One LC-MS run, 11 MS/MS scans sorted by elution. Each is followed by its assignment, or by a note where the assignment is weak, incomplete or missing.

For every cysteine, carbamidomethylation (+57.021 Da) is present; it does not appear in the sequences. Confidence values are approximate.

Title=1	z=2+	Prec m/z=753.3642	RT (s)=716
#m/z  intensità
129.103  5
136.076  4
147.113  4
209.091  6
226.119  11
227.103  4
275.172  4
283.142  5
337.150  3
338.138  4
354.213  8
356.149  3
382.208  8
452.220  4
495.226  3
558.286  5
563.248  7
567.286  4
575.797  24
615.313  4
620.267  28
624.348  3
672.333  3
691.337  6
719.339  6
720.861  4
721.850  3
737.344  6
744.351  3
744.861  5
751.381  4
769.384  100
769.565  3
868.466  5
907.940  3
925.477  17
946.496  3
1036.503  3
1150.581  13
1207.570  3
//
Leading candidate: EPEPQGVPGGPGEGAK - 99%
Mods: none
Calculated monoisotopic mass: 1504.7158 Da
Bond coverage: 10 of 15
Source protein: Polypeptide N-acetylgalactosaminyltransferase (galnt7, A0A8D3CHL4)
Fragment assignments:
m/z 769.384: y9
m/z 620.267: b6-18
m/z 575.797: y13^2
m/z 925.477: y11
m/z 1150.581: y13
m/z 226.119: internal-PQ
m/z 382.208: internal-PQGV
m/z 563.248: b5-18
m/z 719.339: b7-18
m/z 737.344: b7
m/z 209.091: b2-18
m/z 558.286: y6
m/z 868.466: y10
m/z 744.861: precursor-17^2
m/z 283.142: internal-PQG
m/z 129.103: y1-18
m/z 567.286: y13-17^2
m/z 338.138: b3-18
m/z 227.103: b2
m/z 147.113: y1
m/z 615.313: y7
m/z 275.172: y3
m/z 751.381: y9-18
m/z 672.333: y8
m/z 744.351: precursor-18^2
m/z 356.149: b3
m/z 1036.503: y12-17

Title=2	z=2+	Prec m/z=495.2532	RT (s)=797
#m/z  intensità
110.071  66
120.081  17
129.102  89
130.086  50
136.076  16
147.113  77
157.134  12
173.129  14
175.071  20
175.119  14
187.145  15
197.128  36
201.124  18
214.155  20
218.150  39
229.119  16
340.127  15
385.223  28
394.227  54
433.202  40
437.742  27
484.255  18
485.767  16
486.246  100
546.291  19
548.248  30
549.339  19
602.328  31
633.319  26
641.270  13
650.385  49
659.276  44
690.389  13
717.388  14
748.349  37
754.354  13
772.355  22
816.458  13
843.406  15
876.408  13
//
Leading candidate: DSHTFALAK - 90%
Mods: none
Calculated monoisotopic mass: 988.4978 Da
Bond coverage: 7 of 8
Fragment assignments:
m/z 486.246: precursor-18^2
m/z 129.102: y1-18
m/z 147.113: y1
m/z 110.071: imm(H)
m/z 394.227: y7^2
m/z 130.086: y1-17
m/z 650.385: y6
m/z 659.276: b6
m/z 218.150: y2
m/z 385.223: y7-18^2
m/z 437.742: y8^2
m/z 772.355: b7
m/z 175.071: a2
m/z 549.339: y5
m/z 201.124: y2-17
m/z 120.081: imm(F)
m/z 340.127: b3
m/z 843.406: b8
m/z 754.354: b7-18
m/z 641.270: b6-18
Further peaks fit a co-eluting peptide: QLDSLGNDK, charge 2, m/z 495.25; its peaks: y4 433.202, y5 546.291, y6 633.319, y7 748.349

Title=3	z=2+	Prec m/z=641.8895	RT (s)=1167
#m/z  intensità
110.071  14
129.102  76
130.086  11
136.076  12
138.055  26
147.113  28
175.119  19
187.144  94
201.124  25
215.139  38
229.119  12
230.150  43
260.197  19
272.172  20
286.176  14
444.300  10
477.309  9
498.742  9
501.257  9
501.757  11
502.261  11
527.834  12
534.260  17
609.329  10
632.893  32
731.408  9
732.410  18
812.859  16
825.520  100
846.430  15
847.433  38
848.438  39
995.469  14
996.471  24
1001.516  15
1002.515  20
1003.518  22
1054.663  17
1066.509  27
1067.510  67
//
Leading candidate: EVTKPVNAALLK - 90%
Mods: none
Calculated monoisotopic mass: 1281.7656 Da
Bond coverage: 5 of 11
Fragment assignments:
m/z 825.520: y8
m/z 129.102: y1-18
m/z 147.113: y1
m/z 201.124: a2
m/z 260.197: y2
m/z 1054.663: y10
m/z 229.119: b2
m/z 527.834: y10^2
m/z 130.086: y1-17
m/z 477.309: y9^2

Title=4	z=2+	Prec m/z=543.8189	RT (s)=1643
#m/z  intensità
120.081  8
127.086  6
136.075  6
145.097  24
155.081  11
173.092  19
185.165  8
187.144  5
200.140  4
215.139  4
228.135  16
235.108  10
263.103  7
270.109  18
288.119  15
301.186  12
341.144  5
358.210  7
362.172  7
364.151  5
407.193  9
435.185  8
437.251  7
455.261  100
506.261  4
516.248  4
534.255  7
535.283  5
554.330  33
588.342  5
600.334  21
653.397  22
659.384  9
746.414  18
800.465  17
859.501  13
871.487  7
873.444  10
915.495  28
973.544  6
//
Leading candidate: INLSAAQTLR - 90%
Mods: none
Calculated monoisotopic mass: 1085.6193 Da
Bond coverage: 5 of 9
Fragment assignments:
m/z 746.414: y7
m/z 228.135: b2
m/z 859.501: y8
m/z 659.384: y6
m/z 973.544: y9
m/z 588.342: y5
m/z 200.140: a2
Further peaks fit a co-eluting peptide: ATDFVVPGPGK, charge 2, m/z 544.29; its peaks: b2 173.092, b3 288.119, y3 301.186, y4 358.210, b4 435.185, y5 455.261, b5 534.255, y6 554.330, y7 653.397, y8 800.465, y9 915.495

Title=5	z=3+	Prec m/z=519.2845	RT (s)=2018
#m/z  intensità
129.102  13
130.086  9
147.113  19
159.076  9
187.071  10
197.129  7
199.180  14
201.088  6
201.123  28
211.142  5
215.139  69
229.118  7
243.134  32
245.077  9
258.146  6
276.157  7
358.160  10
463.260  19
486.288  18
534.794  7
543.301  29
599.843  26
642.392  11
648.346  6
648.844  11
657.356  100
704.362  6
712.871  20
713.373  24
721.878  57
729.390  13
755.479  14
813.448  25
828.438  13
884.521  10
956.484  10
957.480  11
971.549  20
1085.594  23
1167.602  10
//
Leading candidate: LEDLNSELRPLEK - 99%
Mods: none
Calculated monoisotopic mass: 1554.8253 Da
Bond coverage: 12 of 12
Fragment assignments:
m/z 657.356: y11^2
m/z 215.139: a2
m/z 721.878: y12^2
m/z 243.134: b2
m/z 543.301: y9^2
m/z 201.123: internal-DL-28
m/z 599.843: y10^2
m/z 713.373: y12-18^2 M+1
m/z 1085.594: y9
m/z 712.871: y12-18^2
m/z 971.549: y8
m/z 147.113: y1
m/z 486.288: y4
m/z 755.479: y6
m/z 129.102: y1-18
m/z 642.392: y5
m/z 648.844: y11-17^2
m/z 358.160: b3
m/z 884.521: y7
m/z 1167.602: b10
m/z 130.086: y1-17
m/z 245.077: internal-ED
m/z 229.118: internal-DL
m/z 276.157: y2
m/z 534.794: y9-17^2
m/z 648.346: y11-18^2
m/z 258.146: y2-18
m/z 211.142: internal-PL

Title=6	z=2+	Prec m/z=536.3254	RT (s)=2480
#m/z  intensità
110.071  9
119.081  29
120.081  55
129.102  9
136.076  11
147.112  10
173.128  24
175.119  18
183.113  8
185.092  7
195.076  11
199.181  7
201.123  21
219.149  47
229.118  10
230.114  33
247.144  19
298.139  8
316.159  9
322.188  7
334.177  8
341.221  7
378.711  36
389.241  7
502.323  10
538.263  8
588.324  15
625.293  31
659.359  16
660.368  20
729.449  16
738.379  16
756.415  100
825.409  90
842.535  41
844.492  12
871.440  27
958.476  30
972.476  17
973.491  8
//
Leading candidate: TQLNILLEK - 60% or TQLNLLLEK - 30%
Fragment assignments, assuming the first:
m/z 842.535: y7
m/z 230.114: b2
m/z 729.449: y6
m/z 147.112: y1
m/z 502.323: y4
m/z 129.102: y1-18
m/z 389.241: y3
Further peaks fit a co-eluting peptide: LSDPANWLR, charge 2, m/z 536.28; its peaks: y1 175.119, b2 201.123, y4 588.324, y5 659.359, y6 756.415, y7 871.440, y8 958.476

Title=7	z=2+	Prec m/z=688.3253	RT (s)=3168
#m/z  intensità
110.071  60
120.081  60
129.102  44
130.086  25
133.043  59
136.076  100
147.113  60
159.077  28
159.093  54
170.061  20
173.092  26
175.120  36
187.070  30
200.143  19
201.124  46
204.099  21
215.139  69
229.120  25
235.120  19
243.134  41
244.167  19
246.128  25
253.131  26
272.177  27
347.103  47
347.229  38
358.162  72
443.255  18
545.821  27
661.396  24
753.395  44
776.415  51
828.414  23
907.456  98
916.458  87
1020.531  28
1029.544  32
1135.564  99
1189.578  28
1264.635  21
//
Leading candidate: GECLYCFVSLK - 99%
Mods: only the fixed ones
Calculated monoisotopic mass: 1374.6312 Da
Bond coverage: 6 of 10
Fragment assignments:
m/z 136.076: imm(Y)
m/z 916.458: y7
m/z 120.081: imm(F)
m/z 147.113: y1
m/z 133.043: imm(C(cam))
m/z 347.103: b3
m/z 129.102: y1-18
m/z 753.395: y6
m/z 347.229: y3
m/z 1029.544: y8
m/z 187.070: b2
m/z 159.077: a2
m/z 1189.578: y9
m/z 130.086: y1-17

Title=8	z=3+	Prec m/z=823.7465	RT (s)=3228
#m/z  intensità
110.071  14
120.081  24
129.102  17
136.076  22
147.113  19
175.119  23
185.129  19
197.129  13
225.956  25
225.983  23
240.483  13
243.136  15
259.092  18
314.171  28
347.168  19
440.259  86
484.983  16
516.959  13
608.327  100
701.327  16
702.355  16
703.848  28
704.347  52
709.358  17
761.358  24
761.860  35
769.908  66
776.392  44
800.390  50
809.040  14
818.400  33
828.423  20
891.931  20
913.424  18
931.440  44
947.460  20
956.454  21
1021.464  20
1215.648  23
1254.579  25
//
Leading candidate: SEHTVFVMPPEPPVNVGPDPAPR - 90%
Mods: none
Calculated monoisotopic mass: 2468.2158 Da
Bond coverage: 7 of 22
Fragment assignments:
m/z 608.327: y12^2
m/z 440.259: y4
m/z 769.908: y15^2
m/z 800.390: b7
m/z 931.440: b8
m/z 1254.579: b11
m/z 120.081: imm(F)
m/z 175.119: y1
m/z 1215.648: y12
m/z 913.424: b8-18
m/z 709.358: y7
m/z 701.327: b6
m/z 110.071: imm(H)
m/z 197.129: internal-PV

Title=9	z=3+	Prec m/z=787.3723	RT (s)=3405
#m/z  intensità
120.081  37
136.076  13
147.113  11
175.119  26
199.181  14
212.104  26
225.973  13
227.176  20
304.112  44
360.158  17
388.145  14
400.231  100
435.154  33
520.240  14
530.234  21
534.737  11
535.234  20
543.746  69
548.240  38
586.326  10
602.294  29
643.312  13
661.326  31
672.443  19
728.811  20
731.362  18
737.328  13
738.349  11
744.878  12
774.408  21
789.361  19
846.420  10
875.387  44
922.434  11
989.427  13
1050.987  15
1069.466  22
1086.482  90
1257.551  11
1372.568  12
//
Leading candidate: STDMIILLTDGNPNSGESDPQR - 99%
Mods: none
Calculated monoisotopic mass: 2359.0962 Da
Bond coverage: 13 of 21
Fragment assignments:
m/z 400.231: y3
m/z 1086.482: y10
m/z 543.746: y10^2
m/z 875.387: y8
m/z 304.112: b3
m/z 548.240: b5
m/z 435.154: b4
m/z 661.326: b6
m/z 602.294: y5
m/z 212.104: internal-NP
m/z 175.119: y1
m/z 1069.466: y10-17
m/z 530.234: b5-18
m/z 774.408: b7
m/z 535.234: y10-17^2
m/z 227.176: internal-II
m/z 728.811: y14-17^2
m/z 360.158: internal-DMI
m/z 199.181: internal-II-28
m/z 388.145: internal-TDGN
m/z 989.427: y9
m/z 643.312: b6-18
m/z 1372.568: y13
m/z 1257.551: y12
m/z 534.737: y10-18^2

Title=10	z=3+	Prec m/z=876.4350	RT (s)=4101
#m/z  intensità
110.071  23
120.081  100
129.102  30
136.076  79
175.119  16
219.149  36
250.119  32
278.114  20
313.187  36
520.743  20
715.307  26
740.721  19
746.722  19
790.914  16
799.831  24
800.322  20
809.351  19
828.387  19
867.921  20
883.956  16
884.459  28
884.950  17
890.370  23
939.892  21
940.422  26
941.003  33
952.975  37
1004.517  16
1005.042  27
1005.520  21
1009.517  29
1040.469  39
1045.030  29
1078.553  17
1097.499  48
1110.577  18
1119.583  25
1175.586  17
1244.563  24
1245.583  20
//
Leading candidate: NYNFAIGLTTAEHLDSLQSFETR - 90%
Mods: none
Calculated monoisotopic mass: 2626.2663 Da
Bond coverage: 6 of 22
Fragment assignments:
m/z 120.081: imm(F)
m/z 136.076: imm(Y)
m/z 952.975: y17^2
m/z 250.119: a2
m/z 1045.030: y19^2
m/z 1009.517: y18^2
m/z 110.071: imm(H)
m/z 278.114: b2
m/z 867.921: y15^2
m/z 1175.586: y21^2
m/z 175.119: y1

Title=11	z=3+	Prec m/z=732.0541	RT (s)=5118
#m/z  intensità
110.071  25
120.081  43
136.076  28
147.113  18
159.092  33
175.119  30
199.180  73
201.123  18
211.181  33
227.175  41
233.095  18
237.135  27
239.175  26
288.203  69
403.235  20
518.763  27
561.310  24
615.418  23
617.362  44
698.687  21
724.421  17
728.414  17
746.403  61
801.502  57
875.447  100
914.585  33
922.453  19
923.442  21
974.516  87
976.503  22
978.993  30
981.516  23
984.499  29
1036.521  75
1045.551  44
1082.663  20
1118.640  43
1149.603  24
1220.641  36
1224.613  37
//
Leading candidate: IIEVSHWGNIAVEETIDLR - 99%
Mods: none
Calculated monoisotopic mass: 2193.1430 Da
Bond coverage: 9 of 18
Fragment assignments:
m/z 875.447: y7
m/z 974.516: y8
m/z 1036.521: b9
m/z 199.180: a2
m/z 288.203: y2
m/z 746.403: y6
m/z 617.362: y5
m/z 1045.551: y9
m/z 227.175: b2
m/z 1220.641: b11
m/z 159.092: imm(W)
m/z 175.119: y1
m/z 984.499: y17^2
m/z 518.763: b9^2
m/z 110.071: imm(H)
m/z 1149.603: b10

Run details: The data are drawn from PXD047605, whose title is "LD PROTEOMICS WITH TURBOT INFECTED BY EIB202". Species sampled: Scophthalmus maximus. Turbot were injected intraperitoneally with PBS, live Edwardsiella piscicida EIB202, or inactivated EIB202 to test how immune stimulation changes the liver lipid droplet proteome. Liver lipid droplets were isolated 48 hours after injection and analysed by label-free quantitative proteomics. Recorded for this sample: material: liver lipid droplets; time: 48 hours post-injection; treatment: PBS injection (control). The protease used was trypsin. The peptide ions were fragmented by HCD; the mass spectrometer was Q Exactive HF.